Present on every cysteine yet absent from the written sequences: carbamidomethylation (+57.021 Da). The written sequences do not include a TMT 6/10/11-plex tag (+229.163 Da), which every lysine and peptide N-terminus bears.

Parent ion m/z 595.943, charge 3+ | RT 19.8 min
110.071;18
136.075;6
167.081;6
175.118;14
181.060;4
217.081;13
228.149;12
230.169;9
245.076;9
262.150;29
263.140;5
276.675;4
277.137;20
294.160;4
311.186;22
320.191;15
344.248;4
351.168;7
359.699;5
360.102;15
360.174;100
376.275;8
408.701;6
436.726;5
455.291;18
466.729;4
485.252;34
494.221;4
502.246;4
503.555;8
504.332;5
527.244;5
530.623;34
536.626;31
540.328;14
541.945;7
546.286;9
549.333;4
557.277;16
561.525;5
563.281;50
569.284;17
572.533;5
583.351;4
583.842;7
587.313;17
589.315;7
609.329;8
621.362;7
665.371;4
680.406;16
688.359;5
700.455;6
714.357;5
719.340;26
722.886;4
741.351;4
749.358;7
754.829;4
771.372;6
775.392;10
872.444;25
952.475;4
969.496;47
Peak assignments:
mz,ion
175.118,y1
262.150,y2
587.313,y5
294.160,y5++
688.359,y6
775.392,y7
872.444,y8
436.726,y8++
969.496,y9
485.252,y9++
277.137,b2++
952.475,y9-NH3
455.291,b2-H3PO4
228.149,b2-H3PO4++
276.675,b3-H3PO4++
719.340,b4-H3PO4
360.174,b4-H3PO4++
408.701,b5-H3PO4++
563.281,precursor-H3PO4+++
217.081,internal ES
230.169,cleaved tag
Peptide: RS(ph)PS(ph)PPSTPVESR
ID confidence: firm
Modifications: phosphorylation on S2 and phosphorylation on S4; Chemical formula: C66[13C]4H119N20[15N]O29P2; Intensity explained: 54%; Bond coverage: 8 of 12; Source protein: SWI/SNF complex subunit SMARCC1 isoform X1 (smarcc1a, F1Q9K1); Neutral mass: 1784.807 Da

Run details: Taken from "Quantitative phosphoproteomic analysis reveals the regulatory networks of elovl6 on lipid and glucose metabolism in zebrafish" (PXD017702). The origin of the sample is Danio rerio. Conditions of this sample: material: liver; extract: IMAC phosphopeptide enrichment; tmt mix: wild type and elovl6 knockout livers. Peptides were generated by digestion with trypsin. Acquisition: HCD on Q Exactive Plus.